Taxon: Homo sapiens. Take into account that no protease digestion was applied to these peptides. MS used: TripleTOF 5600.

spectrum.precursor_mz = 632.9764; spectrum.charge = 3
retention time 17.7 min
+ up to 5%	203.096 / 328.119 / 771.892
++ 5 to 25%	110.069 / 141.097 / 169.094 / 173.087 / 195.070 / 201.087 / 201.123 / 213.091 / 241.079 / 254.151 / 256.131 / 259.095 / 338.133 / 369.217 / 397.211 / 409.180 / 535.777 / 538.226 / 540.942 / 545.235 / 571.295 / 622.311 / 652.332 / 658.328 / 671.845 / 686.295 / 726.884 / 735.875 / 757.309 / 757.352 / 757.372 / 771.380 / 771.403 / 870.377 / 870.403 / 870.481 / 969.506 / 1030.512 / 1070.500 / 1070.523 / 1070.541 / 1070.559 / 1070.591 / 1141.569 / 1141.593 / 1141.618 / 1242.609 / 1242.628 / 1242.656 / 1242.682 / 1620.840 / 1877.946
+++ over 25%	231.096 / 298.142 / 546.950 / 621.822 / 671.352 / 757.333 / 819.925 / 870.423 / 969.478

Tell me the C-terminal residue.
It is glycine (G).

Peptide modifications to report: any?
None.

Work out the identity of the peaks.
- y(2) +HG, 213.091
- y(3) +D, 328.119
- y(6) +SRD, 686.295
- y(7) +A, 757.333
- y(8) +L, 870.403
- y(9) +V, 969.478
- y(10) +T, 1070.523
- y(10) 2+, 535.777
- y(11) +A, 1141.569
- y(11) 2+, 571.295
- y(12) +T, 1242.609
- y(12) 2+, 621.822
- y(13) 2+ +V, 671.352
- y(14) 2+ +E, 735.875
- y(15) 2+ +A, 771.380
- y(16) 2+ +P, 819.925
- y(16) 3+, 546.950
- b(2) +EE, 259.095
- y(14)-H2O 2+, 726.884
- y(16)-H2O, 1620.840
- b(2)-H2O, 241.079
- b(3)-H2O, 338.133
- b(4)-H2O, 409.180
- b(5)-H2O, 538.226
- a(2), 231.096
- int(AE), 201.087
- int(VT), 201.123
- int(EPA), 298.142
- int(PAEV), 397.211
- immonium H, 110.069
- y(13) 2+ isotope, 671.845
- y(15) 2+ isotope, 771.892

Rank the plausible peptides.
EEPAEVTATVLASRDDHG
How sure: 99%